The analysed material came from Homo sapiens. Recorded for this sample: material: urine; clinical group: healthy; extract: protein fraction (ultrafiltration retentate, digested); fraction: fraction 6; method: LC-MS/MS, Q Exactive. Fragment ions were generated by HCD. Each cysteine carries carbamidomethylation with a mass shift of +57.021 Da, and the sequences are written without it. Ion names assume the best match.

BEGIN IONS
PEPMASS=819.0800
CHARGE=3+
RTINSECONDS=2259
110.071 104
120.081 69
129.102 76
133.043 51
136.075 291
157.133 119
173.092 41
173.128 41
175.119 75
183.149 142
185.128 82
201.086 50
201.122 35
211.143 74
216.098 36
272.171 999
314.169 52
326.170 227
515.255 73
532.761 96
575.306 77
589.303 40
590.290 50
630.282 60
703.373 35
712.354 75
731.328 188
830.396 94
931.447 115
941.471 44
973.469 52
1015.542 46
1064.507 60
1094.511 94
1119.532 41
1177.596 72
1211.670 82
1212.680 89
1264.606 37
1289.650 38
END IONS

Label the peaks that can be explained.
272.171: y(2), 136.075: Y immonium, 326.170: internal PLD, 731.328: y(6), 183.149: internal PL-CO, 157.133: a(2), 931.447: y(8), 110.071: H immonium, 830.396: y(7), 1094.511: y(9), 185.128: b(2), 175.119: y(1), 211.143: internal PL, 515.255: y(4), 630.282: y(5), 973.469: y(17)²⁺, 173.128: internal TV-CO, 1264.606: y(11), 201.122: internal TV

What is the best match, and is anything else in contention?
  LAPLDPLGHNYGIYTVTDQDPR (prob. 0.99)

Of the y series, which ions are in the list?
y1, y2, y4, y5, y6, y7, y8, y9, y11 and y17.